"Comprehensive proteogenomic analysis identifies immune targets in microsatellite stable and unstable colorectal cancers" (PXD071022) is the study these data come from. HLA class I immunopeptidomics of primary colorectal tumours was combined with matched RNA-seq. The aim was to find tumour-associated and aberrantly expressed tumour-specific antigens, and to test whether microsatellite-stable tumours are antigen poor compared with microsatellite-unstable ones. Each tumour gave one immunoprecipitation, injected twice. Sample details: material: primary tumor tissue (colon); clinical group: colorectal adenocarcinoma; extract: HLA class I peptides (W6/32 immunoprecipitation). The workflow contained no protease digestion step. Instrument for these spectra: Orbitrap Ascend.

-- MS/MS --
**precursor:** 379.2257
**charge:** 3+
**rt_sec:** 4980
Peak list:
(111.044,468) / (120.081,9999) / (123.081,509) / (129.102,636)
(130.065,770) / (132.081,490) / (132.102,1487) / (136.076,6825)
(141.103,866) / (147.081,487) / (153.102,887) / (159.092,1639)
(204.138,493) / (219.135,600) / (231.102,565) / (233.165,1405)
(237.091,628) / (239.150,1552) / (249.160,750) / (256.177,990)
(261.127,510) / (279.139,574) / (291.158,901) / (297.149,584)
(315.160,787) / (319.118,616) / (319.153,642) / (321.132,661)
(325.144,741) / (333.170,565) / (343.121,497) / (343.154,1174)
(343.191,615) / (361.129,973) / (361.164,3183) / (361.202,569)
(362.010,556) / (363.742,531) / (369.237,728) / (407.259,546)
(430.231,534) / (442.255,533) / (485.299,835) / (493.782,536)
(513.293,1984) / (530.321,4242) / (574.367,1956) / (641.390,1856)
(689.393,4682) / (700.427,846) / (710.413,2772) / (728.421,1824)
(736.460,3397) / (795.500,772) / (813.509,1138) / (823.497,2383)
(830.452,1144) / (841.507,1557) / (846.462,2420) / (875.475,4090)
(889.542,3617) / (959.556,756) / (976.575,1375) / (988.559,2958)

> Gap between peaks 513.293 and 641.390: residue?
Subtraction gives 128.097, which matches the residue mass of lysine (K) (128.095).

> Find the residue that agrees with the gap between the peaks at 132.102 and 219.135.
The residue matching the gap of 87.033 is serine (S), residue mass 87.032.

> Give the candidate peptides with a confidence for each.
VRWAKLYSL (0.99)

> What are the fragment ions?
120.08: b2-NH3 2+, 132.10: y1, 136.08: immonium Y, 159.09: immonium W, 219.14: y2, 239.15: b2-NH3, 256.18: b2, 442.26: b3, 485.30: a4, 493.78: b8-H2O 2+, 513.29: b4, 641.39: b5, 736.46: b6-H2O

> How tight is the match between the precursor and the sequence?
Calculated m/z 379.2256 implies an error of +0.3 ppm.

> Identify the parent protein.
B2 bradykinin receptor (BDKRB2, P30411), residues 171 to 179.

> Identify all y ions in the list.
y1 and y2.

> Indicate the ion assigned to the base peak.
The peak at m/z 120.081 comes from b2-NH3 2+, that is, the first 2 residues (VR), charge 2+ after loss of ammonia.